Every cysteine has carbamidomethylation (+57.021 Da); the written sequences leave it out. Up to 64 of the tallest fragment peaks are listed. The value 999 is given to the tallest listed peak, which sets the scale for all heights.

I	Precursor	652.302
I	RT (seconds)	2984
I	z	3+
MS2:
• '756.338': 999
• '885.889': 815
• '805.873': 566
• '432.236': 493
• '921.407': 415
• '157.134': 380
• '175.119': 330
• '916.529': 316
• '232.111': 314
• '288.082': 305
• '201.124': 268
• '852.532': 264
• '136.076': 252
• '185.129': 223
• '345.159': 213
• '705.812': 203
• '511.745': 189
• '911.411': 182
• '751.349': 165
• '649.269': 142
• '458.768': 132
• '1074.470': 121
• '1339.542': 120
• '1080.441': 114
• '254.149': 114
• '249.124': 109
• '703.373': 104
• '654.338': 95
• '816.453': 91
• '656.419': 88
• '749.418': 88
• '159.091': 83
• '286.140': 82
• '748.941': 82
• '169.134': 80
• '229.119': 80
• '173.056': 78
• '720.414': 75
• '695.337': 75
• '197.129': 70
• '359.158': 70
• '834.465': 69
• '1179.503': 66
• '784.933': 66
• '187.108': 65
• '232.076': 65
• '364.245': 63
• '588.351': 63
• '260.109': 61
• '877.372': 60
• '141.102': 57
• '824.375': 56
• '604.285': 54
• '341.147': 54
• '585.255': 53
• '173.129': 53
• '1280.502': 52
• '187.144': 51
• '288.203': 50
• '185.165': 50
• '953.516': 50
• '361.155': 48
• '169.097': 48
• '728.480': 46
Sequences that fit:
1) LACVTLCDRDFGDWAR: high, 99%
Calculated mass: 1953.8826 Da; Cleavages seen: 11 of 15; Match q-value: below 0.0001; Taxon: Frankia alni; Neutral mass: 1953.884 Da; Residues whose order the peaks leave open: C7-D8, R9-D10, G12-D13, W14-A15
Peaks accounted for: 157.13: a2 | 159.09: imm(W) | 173.06: GD internal | 173.13: VT-CO internal | 175.12: y1 | 185.13: b2 | 201.12: VT internal | 232.08: AC internal | 232.11: CV-CO internal | 260.11: CV internal | 345.16: b3 | 361.16: CVT internal | 432.24: y3 | 511.75: y8(2+) | 604.29: y5 | 649.27: y10(2+) | 705.81: y11(2+) | 751.35: y6 | 756.34: y12(2+) | 805.87: y13(2+) | 877.37: y14-NH3(2+) | 885.89: y14(2+) | 921.41: y15(2+) | 1280.50: y10-NH3
Probable co-eluting peptide: DLYSEYDELR, charge 2, m/z 651.80; its peaks: 229.12: b2 | 288.20: y2 | 695.34: y5 | 824.38: y6 | 911.41: y7 | 1074.47: y8

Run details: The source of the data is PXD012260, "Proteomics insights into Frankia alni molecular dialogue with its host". The sample was prepared from Frankia alni ACN14a. Experimental condition: strain: ACN14a. The proteins were cleaved with trypsin. The instrument used was Q Exactive.